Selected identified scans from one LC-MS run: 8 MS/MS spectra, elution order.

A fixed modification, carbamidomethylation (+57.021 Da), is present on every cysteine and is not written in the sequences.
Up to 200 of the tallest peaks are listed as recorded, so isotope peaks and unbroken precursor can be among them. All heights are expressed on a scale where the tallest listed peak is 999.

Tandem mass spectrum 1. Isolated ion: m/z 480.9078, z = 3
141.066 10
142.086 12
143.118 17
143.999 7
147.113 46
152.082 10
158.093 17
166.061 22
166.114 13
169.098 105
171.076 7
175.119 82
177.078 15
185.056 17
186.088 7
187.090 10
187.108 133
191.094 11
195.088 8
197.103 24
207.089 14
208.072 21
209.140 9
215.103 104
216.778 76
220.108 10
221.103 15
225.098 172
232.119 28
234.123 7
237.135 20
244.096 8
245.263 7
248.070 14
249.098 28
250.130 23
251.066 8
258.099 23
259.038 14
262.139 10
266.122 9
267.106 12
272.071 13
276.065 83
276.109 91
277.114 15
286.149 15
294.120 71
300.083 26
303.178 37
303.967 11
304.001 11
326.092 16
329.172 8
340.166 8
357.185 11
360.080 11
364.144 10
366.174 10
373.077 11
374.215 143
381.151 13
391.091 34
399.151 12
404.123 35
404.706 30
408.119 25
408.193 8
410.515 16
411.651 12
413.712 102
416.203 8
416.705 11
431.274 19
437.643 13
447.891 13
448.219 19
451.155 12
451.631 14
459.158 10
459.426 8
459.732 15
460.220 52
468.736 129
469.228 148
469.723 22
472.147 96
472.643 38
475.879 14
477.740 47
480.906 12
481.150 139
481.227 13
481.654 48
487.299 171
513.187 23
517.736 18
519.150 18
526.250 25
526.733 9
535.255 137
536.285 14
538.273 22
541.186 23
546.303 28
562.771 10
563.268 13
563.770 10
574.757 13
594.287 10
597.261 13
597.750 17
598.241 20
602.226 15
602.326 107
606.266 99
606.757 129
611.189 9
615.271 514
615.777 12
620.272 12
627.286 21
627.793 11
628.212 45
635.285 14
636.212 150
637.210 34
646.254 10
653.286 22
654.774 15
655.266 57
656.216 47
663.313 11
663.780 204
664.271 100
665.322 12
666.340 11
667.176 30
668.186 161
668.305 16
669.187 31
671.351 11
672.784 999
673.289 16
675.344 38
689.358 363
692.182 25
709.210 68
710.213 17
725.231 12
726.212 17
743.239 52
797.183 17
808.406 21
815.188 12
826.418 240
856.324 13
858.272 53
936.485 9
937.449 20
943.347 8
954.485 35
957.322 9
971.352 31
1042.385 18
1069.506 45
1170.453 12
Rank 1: VHEGETIEDGAKR [90%]
Modifications: none | Calculated mass: 1439.7005 Da | Observed mass: 1439.702 Da | Residues whose order the peaks leave open: V1-H2, G4-T6, G10-K12
Marked peaks: 175.119: y1; 675.344: y6; 546.303: y5; 653.286: b6; 538.273: y10(2+); 237.135: b2; 431.274: y4; 448.219: b8(2+); 158.093: y1-NH3; 635.285: b6-H2O; 480.906: precursor(3+); 594.287: y11-NH3(2+); 366.174: b3; 209.140: a2; 329.172: y6-H2O(2+)
Apparently also in the isolation window: VDCDQHSDIAQR (3+), giving 215.103: b2; 303.178: y2; 374.215: y3; 487.299: y4; 602.326: y5; 689.358: y6; 826.418: y7; 1069.506: y9

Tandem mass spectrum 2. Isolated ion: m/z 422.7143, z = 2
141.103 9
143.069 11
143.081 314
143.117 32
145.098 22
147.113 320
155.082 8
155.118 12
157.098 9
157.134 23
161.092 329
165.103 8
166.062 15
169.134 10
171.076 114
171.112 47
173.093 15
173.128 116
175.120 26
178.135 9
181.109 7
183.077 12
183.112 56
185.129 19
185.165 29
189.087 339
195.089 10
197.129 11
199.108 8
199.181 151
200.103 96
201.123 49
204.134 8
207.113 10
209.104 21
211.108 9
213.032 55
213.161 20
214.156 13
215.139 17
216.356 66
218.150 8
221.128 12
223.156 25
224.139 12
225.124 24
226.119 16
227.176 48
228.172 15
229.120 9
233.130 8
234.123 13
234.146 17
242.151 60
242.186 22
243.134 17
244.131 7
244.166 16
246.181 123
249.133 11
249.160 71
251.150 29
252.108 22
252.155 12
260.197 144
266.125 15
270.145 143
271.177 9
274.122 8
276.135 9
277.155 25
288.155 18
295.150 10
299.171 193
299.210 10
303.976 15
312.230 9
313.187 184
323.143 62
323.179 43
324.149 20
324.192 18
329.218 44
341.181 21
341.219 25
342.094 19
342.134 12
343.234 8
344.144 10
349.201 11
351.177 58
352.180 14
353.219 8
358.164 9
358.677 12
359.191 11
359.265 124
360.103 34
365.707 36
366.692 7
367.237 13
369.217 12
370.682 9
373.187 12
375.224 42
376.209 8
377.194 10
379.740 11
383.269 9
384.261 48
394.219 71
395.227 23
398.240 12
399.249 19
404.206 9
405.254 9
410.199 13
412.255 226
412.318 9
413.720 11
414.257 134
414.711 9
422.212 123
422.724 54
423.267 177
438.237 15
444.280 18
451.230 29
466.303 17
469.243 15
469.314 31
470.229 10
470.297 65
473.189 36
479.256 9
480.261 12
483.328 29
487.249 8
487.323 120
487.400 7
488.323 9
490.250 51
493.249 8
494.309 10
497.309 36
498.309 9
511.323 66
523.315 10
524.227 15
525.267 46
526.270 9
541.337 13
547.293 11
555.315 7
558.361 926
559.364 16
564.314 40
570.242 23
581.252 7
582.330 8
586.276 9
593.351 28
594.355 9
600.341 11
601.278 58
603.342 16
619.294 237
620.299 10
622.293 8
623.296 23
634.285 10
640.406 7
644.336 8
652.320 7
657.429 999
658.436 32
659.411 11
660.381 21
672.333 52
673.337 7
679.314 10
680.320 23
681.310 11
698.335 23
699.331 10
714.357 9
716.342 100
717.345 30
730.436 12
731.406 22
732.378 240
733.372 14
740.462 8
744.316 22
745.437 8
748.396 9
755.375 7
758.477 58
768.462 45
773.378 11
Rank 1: ATFSGFSK [90%]
Modifications: none | Calculated mass: 843.4127 Da | Observed mass: 843.414 Da | Residues whose order the peaks leave open: G5-F6
Marked peaks: 147.113: y1; 672.333: y6; 525.267: y5; 145.098: a2; 234.146: y2; 173.093: b2; 438.237: y4; 773.378: y7; 211.108: y4-NH3(2+); 526.270: y5 isotope; 155.082: b2-H2O; 755.375: y7-H2O; 673.337: y6 isotope
Apparently also in the isolation window: STVAQLVK (2+), giving 189.087: b2; 246.181: y2; 288.155: b3; 359.191: b4; 359.265: y3; 487.249: b5; 487.323: y4; 558.361: y5; 600.341: b6; 657.429: y6; 758.477: y7

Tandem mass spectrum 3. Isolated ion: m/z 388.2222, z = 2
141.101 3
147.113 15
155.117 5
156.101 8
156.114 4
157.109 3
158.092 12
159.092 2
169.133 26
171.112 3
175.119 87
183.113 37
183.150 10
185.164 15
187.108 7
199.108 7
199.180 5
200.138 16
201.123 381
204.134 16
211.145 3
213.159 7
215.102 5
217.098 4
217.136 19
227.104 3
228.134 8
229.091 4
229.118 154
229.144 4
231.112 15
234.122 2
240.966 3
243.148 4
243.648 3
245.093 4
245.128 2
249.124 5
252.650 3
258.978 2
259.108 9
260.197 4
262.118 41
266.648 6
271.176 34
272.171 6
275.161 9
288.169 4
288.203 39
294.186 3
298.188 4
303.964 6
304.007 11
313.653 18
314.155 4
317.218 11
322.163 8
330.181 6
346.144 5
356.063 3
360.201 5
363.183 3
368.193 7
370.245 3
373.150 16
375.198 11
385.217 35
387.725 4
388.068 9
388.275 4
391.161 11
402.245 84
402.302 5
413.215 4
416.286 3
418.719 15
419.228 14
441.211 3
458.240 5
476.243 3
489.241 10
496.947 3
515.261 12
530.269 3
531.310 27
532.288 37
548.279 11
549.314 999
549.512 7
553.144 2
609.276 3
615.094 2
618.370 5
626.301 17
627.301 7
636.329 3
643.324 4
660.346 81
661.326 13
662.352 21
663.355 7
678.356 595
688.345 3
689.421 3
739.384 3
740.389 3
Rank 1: LMDVIGK [90%]
Modifications: none | Calculated mass: 774.4310 Da | Observed mass: 774.430 Da | Residues whose order the peaks leave open: none
Marked peaks: 531.310: y5; 662.352: y6; 217.136: a2; 204.134: y2; 147.113: y1; 317.218: y3; 663.355: y6 isotope; 187.108: y2-NH3; 416.286: y4; 441.211: b4-H2O; 245.128: b2
Apparently also in the isolation window: VLIPIHEANR (3+), giving 175.119: y1; 213.159: b2; 360.201: y3; 489.241: y4; 626.301: y5; 739.384: y6

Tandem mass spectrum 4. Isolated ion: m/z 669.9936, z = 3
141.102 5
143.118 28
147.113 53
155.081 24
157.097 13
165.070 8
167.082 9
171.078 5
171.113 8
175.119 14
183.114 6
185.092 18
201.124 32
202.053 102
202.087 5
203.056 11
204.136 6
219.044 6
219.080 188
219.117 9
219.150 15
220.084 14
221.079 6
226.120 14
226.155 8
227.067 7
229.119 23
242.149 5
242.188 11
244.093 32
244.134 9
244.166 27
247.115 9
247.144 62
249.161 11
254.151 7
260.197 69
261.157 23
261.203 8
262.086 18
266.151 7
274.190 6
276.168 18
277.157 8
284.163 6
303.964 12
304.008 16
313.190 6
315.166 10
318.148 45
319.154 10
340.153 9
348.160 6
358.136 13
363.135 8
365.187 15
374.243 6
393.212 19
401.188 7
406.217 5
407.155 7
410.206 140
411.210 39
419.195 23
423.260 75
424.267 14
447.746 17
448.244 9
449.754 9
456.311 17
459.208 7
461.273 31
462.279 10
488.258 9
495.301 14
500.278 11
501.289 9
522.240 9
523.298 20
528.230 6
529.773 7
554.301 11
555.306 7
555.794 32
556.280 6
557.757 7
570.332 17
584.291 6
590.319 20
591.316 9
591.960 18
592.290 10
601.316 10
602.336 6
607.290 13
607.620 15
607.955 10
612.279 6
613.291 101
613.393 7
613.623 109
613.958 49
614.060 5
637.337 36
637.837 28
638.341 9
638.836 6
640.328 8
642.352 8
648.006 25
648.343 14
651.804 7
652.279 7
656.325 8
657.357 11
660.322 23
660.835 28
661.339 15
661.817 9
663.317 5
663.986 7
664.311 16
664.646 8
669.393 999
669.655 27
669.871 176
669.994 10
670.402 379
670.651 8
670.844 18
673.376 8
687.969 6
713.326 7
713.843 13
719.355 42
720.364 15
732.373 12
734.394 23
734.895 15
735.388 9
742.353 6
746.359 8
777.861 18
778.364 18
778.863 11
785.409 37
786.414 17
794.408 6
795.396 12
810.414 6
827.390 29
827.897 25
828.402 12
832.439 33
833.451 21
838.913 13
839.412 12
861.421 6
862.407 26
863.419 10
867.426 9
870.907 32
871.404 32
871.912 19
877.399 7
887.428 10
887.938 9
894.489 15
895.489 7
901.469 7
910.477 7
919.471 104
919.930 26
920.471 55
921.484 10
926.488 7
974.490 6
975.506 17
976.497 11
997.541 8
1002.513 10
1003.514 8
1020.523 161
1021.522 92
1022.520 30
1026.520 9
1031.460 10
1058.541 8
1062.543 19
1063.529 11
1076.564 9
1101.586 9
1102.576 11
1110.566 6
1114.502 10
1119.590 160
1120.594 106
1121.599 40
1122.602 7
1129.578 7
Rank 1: GIPSVEDAENWHGKPM[Oxidation]PK [90%]
Modifications: oxidation on M16 | Calculated mass: 2006.9520 Da | Observed mass: 2006.959 Da | Residues whose order the peaks leave open: G1-I2, E6-H12, G13-K14, P15-M16
Marked peaks: 613.623: y16(3+) isotope; 613.291: y16(3+); 147.113: y1; 613.958: y16(3+) 2nd isotope; 871.404: y15(2+) isotope; 870.907: y15(2+); 827.390: y14(2+); 143.118: a2; 244.166: y2; 827.897: y14(2+) isotope; 871.912: y15(2+) 2nd isotope; 777.861: y13(2+); 778.364: y13(2+) isotope; 664.311: precursor-NH3(3+); 838.913: y15-CH4SO(2+); 795.396: y14-CH4SO(2+); 828.402: y14(2+) 2nd isotope; 839.412: y15-CH4SO(2+) isotope; 778.863: y13(2+) 2nd isotope; 669.994: precursor(3+); 488.258: y4; 171.113: b2; 664.646: precursor-NH3(3+) isotope; 226.155: y2-H2O; 673.376: y6; 663.986: precursor-H2O(3+)
Apparently also in the isolation window: AM[Oxidation]VTSLEESLNK (2+), giving 219.080: b2; 261.157: y2; 318.148: b3; 374.243: y3; 419.195: b4; 461.273: y4; 590.319: y5; 719.355: y6; 832.439: y7; 877.399: b8; 919.471: y8; 1020.523: y9; 1119.590: y10

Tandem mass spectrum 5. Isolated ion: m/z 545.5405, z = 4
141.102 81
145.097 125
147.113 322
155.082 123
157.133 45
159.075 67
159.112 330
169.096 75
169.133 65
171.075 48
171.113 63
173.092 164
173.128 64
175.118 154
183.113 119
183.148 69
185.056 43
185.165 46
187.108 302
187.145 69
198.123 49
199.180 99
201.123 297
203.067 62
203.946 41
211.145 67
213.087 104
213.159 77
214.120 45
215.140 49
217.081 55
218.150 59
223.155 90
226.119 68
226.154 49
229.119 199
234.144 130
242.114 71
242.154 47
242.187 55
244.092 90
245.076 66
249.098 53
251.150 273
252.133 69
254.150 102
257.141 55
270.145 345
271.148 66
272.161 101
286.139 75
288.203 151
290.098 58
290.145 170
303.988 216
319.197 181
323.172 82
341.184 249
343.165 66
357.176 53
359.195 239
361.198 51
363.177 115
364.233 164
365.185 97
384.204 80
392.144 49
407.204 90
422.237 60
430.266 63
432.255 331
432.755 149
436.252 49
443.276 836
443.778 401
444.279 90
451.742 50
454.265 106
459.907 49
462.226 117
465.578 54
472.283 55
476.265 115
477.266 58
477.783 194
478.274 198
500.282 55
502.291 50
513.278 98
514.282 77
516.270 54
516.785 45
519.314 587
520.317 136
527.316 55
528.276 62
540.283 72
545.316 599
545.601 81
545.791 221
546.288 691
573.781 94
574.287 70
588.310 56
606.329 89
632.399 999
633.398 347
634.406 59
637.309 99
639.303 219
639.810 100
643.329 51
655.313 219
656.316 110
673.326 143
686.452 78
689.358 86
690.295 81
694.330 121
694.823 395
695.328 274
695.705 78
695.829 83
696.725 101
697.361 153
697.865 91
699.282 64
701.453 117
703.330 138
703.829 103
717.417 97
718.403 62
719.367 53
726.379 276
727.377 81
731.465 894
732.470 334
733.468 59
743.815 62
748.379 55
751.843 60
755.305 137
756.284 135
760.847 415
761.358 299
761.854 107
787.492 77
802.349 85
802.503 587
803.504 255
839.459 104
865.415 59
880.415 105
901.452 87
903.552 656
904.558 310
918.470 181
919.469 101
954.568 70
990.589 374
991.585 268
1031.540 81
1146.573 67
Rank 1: FVHSTTLPQHLPSQQLMSK [90%]
Modifications: none | Calculated mass: 2178.1256 Da | Observed mass: 2178.133 Da | Residues whose order the peaks leave open: F1-H3, S4-T6, P8-H10, P12-Q14
Marked peaks: 147.113: y1; 655.313: b6-H2O; 478.274: y4; 918.470: y8; 697.361: y12(2+); 673.326: b6; 234.144: y2; 656.316: b6-H2O isotope; 919.469: y8 isotope; 365.185: y3; 697.865: y12(2+) isotope; 606.329: y5; 901.452: y8-NH3; 1031.540: y9; 384.204: b3; 588.310: y5-H2O
Apparently also in the isolation window: VSTAVLSITAK (2+), giving 187.108: b2; 218.150: y2; 319.197: y3; 359.195: b4; 519.314: y5; 632.399: y6; 731.465: y7; 802.503: y8; 903.552: y9

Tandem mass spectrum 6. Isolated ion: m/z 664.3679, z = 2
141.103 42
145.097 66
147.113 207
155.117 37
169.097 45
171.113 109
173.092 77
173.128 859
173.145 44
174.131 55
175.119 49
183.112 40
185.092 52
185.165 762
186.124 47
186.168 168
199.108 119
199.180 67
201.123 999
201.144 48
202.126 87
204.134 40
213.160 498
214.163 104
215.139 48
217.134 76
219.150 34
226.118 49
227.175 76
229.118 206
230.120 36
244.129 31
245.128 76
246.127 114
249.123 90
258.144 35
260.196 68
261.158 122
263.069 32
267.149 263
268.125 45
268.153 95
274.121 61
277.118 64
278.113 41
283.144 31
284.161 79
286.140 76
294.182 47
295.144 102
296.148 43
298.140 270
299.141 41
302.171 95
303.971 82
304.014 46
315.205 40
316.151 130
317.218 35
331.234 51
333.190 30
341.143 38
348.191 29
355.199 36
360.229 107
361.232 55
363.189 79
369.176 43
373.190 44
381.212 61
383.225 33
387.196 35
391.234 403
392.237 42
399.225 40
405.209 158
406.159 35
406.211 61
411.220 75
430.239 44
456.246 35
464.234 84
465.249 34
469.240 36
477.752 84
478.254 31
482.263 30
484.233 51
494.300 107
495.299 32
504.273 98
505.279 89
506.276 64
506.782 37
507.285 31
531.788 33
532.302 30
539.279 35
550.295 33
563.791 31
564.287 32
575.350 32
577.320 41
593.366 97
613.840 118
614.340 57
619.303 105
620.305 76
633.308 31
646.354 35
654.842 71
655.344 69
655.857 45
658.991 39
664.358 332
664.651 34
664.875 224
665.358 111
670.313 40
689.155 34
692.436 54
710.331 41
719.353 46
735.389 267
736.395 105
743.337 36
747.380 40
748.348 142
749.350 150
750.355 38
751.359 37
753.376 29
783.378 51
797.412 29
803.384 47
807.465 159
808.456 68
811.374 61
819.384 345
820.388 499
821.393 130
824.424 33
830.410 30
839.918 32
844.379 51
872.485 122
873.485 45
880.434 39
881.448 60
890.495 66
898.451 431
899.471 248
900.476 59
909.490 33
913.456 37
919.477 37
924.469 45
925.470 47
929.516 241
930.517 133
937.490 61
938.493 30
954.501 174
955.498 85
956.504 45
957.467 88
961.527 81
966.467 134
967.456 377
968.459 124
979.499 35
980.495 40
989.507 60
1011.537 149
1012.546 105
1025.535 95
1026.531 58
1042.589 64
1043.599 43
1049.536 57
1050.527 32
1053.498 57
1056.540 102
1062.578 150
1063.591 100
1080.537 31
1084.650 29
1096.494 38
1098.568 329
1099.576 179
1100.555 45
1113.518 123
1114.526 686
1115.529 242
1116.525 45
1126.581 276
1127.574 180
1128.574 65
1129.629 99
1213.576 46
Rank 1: TPSLGPEAAIPFK [90%]
Modifications: none | Calculated mass: 1326.7184 Da | Observed mass: 1326.721 Da | Residues whose order the peaks leave open: P6-A8
Marked peaks: 391.234: y3; 929.516: y9; 147.113: y1; 930.517: y9 isotope; 872.485: y8; 199.108: b2; 613.840: y12(2+); 171.113: a2; 1129.629: y11; 286.140: b3; 1042.589: y10; 937.490: b10; 381.212: b4-H2O; 614.340: y12(2+) isotope; 294.182: y2; 873.485: y8 isotope; 268.125: b3-H2O; 655.857: precursor-NH3(2+); 1043.599: y10 isotope; 392.237: y3 isotope; 399.225: b4; 919.477: b10-H2O; 258.144: a3; 456.246: b5; 824.424: b9; 575.350: y5; 938.493: b10 isotope; 753.376: b8
Apparently also in the isolation window: LVFFAEDVGSNK (2+), giving 213.160: b2; 261.158: y2; 360.229: b3; 405.209: y4; 619.303: y6; 748.348: y7; 819.384: y8; 1113.518: y10

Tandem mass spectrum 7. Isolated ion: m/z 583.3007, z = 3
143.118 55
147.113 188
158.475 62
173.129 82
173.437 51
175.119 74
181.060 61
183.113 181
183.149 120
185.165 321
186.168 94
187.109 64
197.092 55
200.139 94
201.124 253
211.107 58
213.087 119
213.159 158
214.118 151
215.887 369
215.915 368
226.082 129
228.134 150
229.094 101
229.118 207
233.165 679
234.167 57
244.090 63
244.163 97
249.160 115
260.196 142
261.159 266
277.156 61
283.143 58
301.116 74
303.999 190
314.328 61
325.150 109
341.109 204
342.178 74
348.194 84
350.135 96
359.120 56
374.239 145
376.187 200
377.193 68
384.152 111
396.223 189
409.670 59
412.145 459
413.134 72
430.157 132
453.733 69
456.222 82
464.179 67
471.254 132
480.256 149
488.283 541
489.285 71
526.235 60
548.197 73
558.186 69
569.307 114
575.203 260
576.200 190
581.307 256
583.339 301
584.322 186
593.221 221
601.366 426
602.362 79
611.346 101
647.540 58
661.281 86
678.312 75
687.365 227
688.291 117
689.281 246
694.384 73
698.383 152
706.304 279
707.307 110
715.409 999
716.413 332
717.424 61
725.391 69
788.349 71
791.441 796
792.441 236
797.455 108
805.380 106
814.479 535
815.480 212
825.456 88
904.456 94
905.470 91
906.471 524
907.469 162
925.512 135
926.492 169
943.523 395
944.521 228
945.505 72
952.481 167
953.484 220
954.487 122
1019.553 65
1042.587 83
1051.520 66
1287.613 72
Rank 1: ENDAYLVEVNLNNIK [99%]
Modifications: none | Calculated mass: 1746.8788 Da | Observed mass: 1746.880 Da | Residues whose order the peaks leave open: E1-N2
Marked peaks: 715.409: y6; 488.283: y4; 814.479: y7; 412.145: b4-H2O; 601.366: y5; 943.523: y8; 716.413: y6 isotope; 185.165: internal LV-CO; 706.304: b6; 201.124: internal VE-CO; 689.281: b6-NH3; 944.521: y8 isotope; 593.221: b5; 815.480: y7 isotope; 229.118: internal VE; 341.109: b3-H2O; 147.113: y1; 926.492: y8-NH3; 213.159: internal LV; 698.383: y6-NH3; 214.118: internal VN; 228.134: internal NL; 374.239: y3; 260.196: y2; 925.512: y8-H2O; 430.157: b4; 471.254: y4-NH3; 226.082: b2-H2O; 688.291: b6-H2O; 249.160: internal YL-CO; 707.307: b6 isotope; 797.455: y7-NH3; 805.380: b7; 229.094: internal NN; 350.135: internal DAY; 186.168: internal LV-CO isotope; 200.139: internal NL-CO; 348.194: internal AYL; 1042.587: y9; 456.222: internal NLNN; 678.312: a6; 342.178: internal NLN; 301.116: internal NDA; 413.134: b4-NH3; 788.349: b7-NH3; 489.285: y4 isotope; 464.179: internal NDAY; 244.090: b2; 277.156: internal YL; 211.107: internal VE-H2O; 359.120: b3

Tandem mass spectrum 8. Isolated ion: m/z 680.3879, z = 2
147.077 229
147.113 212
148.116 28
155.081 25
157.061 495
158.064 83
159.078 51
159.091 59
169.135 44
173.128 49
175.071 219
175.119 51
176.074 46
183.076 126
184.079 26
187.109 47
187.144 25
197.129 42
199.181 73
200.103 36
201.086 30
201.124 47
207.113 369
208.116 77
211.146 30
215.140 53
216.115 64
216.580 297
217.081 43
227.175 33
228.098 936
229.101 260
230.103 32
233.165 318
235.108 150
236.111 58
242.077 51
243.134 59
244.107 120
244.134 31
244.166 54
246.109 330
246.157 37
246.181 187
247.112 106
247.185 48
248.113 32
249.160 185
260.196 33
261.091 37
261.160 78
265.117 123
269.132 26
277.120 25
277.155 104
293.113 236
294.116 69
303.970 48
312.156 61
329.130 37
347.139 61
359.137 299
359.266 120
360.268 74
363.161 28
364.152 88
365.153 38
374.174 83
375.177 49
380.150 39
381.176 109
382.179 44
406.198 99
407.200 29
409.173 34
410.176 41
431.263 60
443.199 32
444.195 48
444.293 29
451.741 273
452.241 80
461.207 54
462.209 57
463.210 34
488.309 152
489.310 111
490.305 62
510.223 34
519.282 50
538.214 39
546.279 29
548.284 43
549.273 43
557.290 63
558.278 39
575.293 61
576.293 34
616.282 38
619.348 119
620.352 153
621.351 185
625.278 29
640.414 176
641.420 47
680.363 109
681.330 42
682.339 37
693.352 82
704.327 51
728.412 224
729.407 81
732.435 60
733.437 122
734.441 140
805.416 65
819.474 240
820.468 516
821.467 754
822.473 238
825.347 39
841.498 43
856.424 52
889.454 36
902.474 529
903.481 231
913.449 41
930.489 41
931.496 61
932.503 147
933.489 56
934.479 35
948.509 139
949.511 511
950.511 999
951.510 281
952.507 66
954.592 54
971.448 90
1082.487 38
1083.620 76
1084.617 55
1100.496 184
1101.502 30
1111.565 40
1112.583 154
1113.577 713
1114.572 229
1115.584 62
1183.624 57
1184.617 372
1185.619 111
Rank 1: IYELLPHISFK [90%]
Modifications: none | Calculated mass: 1358.7598 Da | Observed mass: 1358.761 Da | Residues whose order the peaks leave open: I1-Y2, P6-F10
Marked peaks: 728.412: y6; 147.113: y1; 249.160: a2; 277.155: b2; 406.198: b3; 1083.620: y9; 1084.617: y9 isotope; 519.282: b4; 841.498: y7; 407.200: b3 isotope; 148.116: y1 isotope
Apparently also in the isolation window: SSAYESLMEIVK (2+), giving 175.071: b2; 246.109: b3; 246.181: y2; 359.266: y3; 409.173: b4; 488.309: y4; 538.214: b5; 619.348: y5; 732.435: y6; 948.509: y8

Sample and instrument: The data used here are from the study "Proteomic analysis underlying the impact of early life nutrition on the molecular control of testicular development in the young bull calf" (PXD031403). Organism: Bos taurus. Experimental condition: material: testes parenchyma. The protease here was trypsin. Run on Q Exactive, fragmented with HCD.